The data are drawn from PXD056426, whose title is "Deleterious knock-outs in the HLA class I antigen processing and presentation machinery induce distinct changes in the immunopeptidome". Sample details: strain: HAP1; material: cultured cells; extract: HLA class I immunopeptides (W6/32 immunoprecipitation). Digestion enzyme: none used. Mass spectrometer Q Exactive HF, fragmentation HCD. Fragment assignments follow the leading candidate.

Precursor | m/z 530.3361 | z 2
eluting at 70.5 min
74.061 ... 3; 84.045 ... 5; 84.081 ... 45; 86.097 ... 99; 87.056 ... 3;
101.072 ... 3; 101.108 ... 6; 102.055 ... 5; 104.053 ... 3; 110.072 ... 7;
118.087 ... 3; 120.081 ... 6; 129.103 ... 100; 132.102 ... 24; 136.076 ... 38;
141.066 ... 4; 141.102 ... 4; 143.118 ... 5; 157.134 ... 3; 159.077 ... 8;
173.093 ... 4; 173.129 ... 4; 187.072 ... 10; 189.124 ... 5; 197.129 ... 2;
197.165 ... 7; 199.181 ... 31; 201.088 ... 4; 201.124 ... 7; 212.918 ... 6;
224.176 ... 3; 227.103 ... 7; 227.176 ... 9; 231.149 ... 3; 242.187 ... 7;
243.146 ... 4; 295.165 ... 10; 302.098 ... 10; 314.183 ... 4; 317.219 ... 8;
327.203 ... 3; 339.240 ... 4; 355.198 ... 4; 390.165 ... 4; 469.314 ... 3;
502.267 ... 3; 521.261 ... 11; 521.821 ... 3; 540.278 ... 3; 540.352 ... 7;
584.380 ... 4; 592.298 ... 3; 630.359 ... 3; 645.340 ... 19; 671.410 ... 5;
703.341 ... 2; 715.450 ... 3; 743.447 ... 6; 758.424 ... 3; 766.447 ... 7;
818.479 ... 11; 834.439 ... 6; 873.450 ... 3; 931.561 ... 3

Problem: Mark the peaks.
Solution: 132.10: y1 +I, 189.12: y2 +G, 317.22: y3 +K, 584.38: y6 +GPL, 671.41: y7 +S, 818.48: y8 +F, 931.56: y9 +I, 242.19: b2 +KI, 630.36: b6, 743.45: b7 +L, 327.20: y7-H2O²⁺, 224.18: b2-H2O, 101.11: a1, 715.45: a7, 521.82: p-NH3²⁺, 339.24: internal PLK, 355.20: internal SGPL, 84.08: Imm-K-NH3, 86.10: Imm-L/I, 120.08: Imm-F

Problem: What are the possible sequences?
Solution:
1. KIFSGPLKGI (confidence 99%)

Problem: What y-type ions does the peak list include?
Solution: y1, y2, y3, y6, y7, y8 and y9.

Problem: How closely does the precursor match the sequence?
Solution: A theoretical m/z of 530.3317 puts the error at +8.3 ppm.

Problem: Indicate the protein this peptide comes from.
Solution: Zinc phosphodiesterase ELAC protein 2 (ELAC2, Q9BQ52), residues 152 to 161.